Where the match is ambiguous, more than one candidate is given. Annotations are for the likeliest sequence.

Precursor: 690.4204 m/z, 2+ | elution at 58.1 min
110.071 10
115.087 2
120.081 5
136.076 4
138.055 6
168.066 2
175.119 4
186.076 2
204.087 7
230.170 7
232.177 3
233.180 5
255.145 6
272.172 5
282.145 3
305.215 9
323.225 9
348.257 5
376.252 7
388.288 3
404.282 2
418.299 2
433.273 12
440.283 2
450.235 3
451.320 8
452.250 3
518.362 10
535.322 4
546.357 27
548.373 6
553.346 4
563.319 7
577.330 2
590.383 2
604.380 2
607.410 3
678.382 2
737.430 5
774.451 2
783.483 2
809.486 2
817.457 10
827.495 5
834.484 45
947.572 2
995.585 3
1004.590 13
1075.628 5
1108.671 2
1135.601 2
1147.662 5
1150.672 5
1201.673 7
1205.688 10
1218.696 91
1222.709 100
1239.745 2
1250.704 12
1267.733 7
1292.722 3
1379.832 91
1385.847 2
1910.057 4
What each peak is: y1 +R = 175.119, y2 +P = 272.172, y5 +PAL = 553.346, y7 +PS = 737.430, y8 +P = 834.484, y9 +L = 947.572, y10 +G = 1004.590, b1 +[TMTpro]-A = 376.252, b2 +G = 433.273, b3 +L = 546.357, b6 +PPS = 827.495, b8 +PA = 995.585, b9 +L = 1108.671, y2-NH3 = 255.145, y8-NH3 = 817.457, b6-H2O = 809.486, a1 = 348.257, a3 = 518.362, prec = 1379.832, PPS internal = 282.145, PPSPA internal = 450.235, PPSPAL internal = 563.319, tag ion = 305.215
ID: [TMTpro]-AGLPPSPALPR
Probability correct: 0.99
Modified residues: a TMTpro tag on the N-terminus
Formula: C57[13C]7H107N15[15N]2O16
Theoretical neutral mass: 1378.8257 Da
Error: +0.4 ppm
Share of listed intensity explained: 44%
Taxon: Rattus norvegicus
Measured neutral mass: 1378.826 Da
Residues the ladder does not order: P5-S6, P7-A8

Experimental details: Biological source: Rattus norvegicus. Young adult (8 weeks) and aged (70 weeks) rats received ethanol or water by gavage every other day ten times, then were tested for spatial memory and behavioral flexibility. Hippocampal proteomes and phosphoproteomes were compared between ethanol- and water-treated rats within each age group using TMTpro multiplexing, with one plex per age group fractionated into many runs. Recorded for this sample: material: hippocampus; time: aged (70 weeks old at start); tmt mix: ethanol gavage and water gavage rats; fraction: 7. The peptides result from digestion with trypsin. Acquisition was done on Q Exactive HF.